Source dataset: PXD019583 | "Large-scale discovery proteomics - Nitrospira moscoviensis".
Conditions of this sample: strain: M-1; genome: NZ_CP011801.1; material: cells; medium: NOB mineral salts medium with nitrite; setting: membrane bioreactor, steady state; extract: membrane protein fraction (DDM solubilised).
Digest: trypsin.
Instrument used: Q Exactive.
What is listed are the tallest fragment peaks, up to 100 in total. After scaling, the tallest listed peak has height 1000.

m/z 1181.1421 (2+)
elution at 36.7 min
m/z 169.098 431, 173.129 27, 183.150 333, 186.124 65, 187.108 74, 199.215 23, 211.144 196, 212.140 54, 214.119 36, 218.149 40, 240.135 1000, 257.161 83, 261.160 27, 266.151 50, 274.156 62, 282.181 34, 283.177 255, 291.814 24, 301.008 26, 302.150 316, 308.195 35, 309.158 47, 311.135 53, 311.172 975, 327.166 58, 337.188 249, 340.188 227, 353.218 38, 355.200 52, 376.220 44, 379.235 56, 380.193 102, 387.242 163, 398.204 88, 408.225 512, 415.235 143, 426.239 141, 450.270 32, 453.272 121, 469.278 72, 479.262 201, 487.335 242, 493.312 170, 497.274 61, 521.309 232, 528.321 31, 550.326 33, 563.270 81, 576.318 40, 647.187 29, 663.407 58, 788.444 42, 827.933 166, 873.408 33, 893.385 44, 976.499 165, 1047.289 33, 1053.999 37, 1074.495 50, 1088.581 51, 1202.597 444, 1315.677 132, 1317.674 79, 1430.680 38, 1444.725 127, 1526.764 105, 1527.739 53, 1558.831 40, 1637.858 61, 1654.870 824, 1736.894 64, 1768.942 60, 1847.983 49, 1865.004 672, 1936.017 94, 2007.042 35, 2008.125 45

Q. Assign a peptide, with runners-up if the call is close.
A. SVPAAAPIPIELPEGMWDRIAK
Chance of being right: 99%

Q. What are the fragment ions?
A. 218.149: y(2); 487.335: y(4); 788.444: y(6); 976.499: y(8); 1202.597: y(10); 1315.677: y(11); 1444.725: y(12); 1654.870: y(14); 827.933: y(14)^2; 1865.004: y(16); 1936.017: y(17); 2007.042: y(18); 187.108: b(2); 355.200: b(4); 426.239: b(5); 497.274: b(6); 1637.858: y(14)-17; 1847.983: y(16)-17; 169.098: b(2)-18; 266.151: b(3)-18; 337.188: b(4)-18; 408.225: b(5)-18; 479.262: b(6)-18; 576.318: b(7)-18; 469.278: a(6); 183.150: int. PI-28; 211.144: int. PI; 214.119: int. AAA; 240.135: int. PAA; 282.181: int. API; 308.195: int. PIP; 311.172: int. PAAA; 340.188: int. PIE; 353.218: int. AAPI; 379.235: int. APIP; 453.272: int. IPIE; 521.309: int. PAAAPI; 550.326: int. PIPIE; 663.407: int. PIPIEL

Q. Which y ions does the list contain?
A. y2, y4, y6, y8, y10, y11, y12, y14, y16, y17 and y18.

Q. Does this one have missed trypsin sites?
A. 1 missed: after R19.